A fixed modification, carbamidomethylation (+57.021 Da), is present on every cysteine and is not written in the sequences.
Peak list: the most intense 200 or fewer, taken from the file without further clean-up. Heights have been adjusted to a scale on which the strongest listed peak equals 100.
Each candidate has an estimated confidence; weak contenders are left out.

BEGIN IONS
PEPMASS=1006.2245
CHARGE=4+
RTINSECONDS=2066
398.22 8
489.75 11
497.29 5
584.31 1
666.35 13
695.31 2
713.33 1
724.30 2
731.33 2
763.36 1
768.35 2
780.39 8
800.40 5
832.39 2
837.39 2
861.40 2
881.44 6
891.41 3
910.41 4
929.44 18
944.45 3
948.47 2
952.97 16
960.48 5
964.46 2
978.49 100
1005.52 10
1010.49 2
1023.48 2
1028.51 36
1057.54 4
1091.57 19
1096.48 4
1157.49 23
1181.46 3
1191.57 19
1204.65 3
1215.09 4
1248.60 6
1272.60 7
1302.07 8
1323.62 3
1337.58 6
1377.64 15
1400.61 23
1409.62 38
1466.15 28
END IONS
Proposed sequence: FIHVSTDEVYGETDEDASVGNHEASQLLPTNPYSATK, 99%
PTMs: none; Theoretical neutral mass: 4020.8501 Da; Mass error: +4.7 ppm; Share of listed intensity explained: 81%; Backbone bonds with an ion: 19 of 36
Peak assignments: 978.49 = y(9) | 1409.62 = b(26)^2 | 1028.51 = b(9) | 1466.15 = b(27)^2 | 1400.61 = b(26)-H2O^2 | 1191.57 = b(10) | 1091.57 = y(10) | 929.44 = b(8) | 1377.64 = b(12) | 666.35 = y(6) | 489.75 = y(9)^2 | 1302.07 = b(24)^2 | 398.22 = b(3) | 780.39 = y(7) | 1272.60 = y(24)^2 | 881.44 = y(8) | 1248.60 = b(11) | 800.40 = b(7) | 960.48 = y(9)-H2O | 497.29 = b(4) | 1215.09 = y(23)^2 | 1057.54 = y(20)^2 | 1204.65 = y(11) | 944.45 = y(27)^3 | 1010.49 = b(9)-H2O | 584.31 = b(5) | 763.36 = y(7)-NH3

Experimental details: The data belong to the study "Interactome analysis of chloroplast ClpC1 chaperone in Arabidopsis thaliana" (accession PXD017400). The sample comes from Arabidopsis thaliana. Enzymatic digestion was performed using trypsin. The measurements were made on Q Exactive.